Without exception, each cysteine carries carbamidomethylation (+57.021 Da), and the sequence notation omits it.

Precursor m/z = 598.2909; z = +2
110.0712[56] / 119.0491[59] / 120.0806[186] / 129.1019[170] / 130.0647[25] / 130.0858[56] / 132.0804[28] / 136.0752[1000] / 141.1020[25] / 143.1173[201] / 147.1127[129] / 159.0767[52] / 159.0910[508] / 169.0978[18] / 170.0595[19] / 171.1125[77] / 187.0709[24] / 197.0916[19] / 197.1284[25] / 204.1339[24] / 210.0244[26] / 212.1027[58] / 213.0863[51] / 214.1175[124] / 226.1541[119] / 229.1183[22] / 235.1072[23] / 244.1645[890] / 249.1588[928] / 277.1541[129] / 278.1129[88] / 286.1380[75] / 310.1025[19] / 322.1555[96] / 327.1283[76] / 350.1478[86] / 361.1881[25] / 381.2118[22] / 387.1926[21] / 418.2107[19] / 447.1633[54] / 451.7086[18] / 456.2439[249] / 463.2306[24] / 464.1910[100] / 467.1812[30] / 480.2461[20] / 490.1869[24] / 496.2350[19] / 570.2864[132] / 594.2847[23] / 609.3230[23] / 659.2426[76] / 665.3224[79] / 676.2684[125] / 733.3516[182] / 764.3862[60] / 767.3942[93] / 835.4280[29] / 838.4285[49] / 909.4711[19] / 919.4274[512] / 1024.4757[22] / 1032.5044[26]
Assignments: y1-H2O 129.1019; y1-NH3 130.0858; imm(Y) 136.0752; y1 147.1127; imm(W) 159.0910; internal NP 212.1027; internal PD 213.0863; y2-H2O 226.1541; y2 244.1645; a2 249.1588; b2 277.1541; internal YN 278.1129; internal WY-CO 322.1555; internal NPD 327.1283; internal WY 350.1478; y7-NH3²⁺ 451.7086; y4 456.2439; b3 463.2306; internal WYN 464.1910; y5 570.2864; y6 733.3516; y7 919.4274; y8 1032.5044
Proposed peptide: YIWYNPDPK (confidence 99%)
Formula: C59H78N12O15; Theoretical neutral mass: 1194.5710 Da; Explained intensity: 74%; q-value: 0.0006
Likely co-fragmented peptide: GLDAASALDYAK (2+), giving b2 171.1125; b3 286.1380; y3 381.2118; y4 496.2350; y5 609.3230; y7 767.3942; y8 838.4285; y9 909.4711

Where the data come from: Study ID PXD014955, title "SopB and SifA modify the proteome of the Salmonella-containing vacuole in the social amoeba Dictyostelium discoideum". Organisms in this study: Dictyostelium discoideum and Salmonella enterica subsp. enterica serovar Typhimurium str. 14028S. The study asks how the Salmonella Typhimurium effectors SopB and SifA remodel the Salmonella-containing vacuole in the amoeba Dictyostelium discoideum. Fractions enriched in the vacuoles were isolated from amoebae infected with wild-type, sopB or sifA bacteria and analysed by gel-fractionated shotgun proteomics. Sample details: fraction: gel slice 2. The enzyme used for digestion was trypsin. Mass spectrometer: Q Exactive. Fragmentation method: HCD.